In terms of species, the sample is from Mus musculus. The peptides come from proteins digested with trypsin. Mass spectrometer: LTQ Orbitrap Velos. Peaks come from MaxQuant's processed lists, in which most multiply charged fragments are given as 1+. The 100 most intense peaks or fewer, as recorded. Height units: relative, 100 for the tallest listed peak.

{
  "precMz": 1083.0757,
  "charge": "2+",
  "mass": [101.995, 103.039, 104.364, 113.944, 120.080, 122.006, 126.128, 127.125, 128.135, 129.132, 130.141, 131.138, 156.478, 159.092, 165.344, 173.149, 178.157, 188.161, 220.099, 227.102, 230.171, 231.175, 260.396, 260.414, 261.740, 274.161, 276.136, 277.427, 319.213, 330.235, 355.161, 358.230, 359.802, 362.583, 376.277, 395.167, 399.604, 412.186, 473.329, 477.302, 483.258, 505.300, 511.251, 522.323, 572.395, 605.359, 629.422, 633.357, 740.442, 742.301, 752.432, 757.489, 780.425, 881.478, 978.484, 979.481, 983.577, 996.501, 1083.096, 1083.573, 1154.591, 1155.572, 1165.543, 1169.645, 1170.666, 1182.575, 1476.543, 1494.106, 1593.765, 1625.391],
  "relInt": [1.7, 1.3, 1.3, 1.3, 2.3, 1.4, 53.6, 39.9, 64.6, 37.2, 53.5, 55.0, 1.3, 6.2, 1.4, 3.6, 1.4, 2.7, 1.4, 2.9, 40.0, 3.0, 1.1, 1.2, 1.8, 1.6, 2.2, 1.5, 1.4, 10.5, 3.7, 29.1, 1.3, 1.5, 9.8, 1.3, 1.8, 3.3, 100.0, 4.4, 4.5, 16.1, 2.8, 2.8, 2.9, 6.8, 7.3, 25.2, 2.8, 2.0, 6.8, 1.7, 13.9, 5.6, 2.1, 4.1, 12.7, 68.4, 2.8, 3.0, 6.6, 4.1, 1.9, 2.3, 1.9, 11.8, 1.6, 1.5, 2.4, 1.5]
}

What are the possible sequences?
[+229.1629]-QFQFTDWPEQGVPK[+229.1629]
Conf.: secure
Next best: none found

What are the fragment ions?
y1 +K[+229.1629] = 376.277 | y2 +P = 473.329 | y3 +V = 572.395 | y4 +G = 629.422 | y5 +Q = 757.489 | y7 +PE = 983.577 | y8 +W = 1169.645 | b1 +[+229.1629]-Q = 358.230 | b2 +F = 505.300 | b3 +Q = 633.357 | b4 +F = 780.425 | b5 +T = 881.478 | b6 +D = 996.501 | b7 +W = 1182.575 | b11 = 1593.765 | y5-NH3 = 740.442 | b6-H2O = 978.484 | b6-NH3 = 979.481 | b7-NH3 = 1165.543 | a1 = 330.235 | a2 = 477.302 | a3 = 605.359 | a4 = 752.432 | a7 = 1154.591 | PE internal = 227.102 | FQ internal = 276.136 | PEQ internal = 355.161 | PEQG internal = 412.186 | PEQGV internal = 511.251 | F immonium = 120.080 | W immonium = 159.092 | whole tag = 230.171 | reporter ion = 126.128 | reporter ion = 127.125 | reporter ion = 128.135 | reporter ion = 129.132 | reporter ion = 130.141 | reporter ion = 131.138 | whole tag isotope = 231.175

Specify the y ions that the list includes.
y1, y2, y3, y4, y5, y7 and y8.

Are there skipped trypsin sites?
None present.

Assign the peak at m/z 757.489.
The identity of the m/z 757.489 peak is y5: the last 5 residues (QGVPK), charge 1+.

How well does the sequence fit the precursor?
Calculated m/z: 1083.0752; error: +0.4 ppm.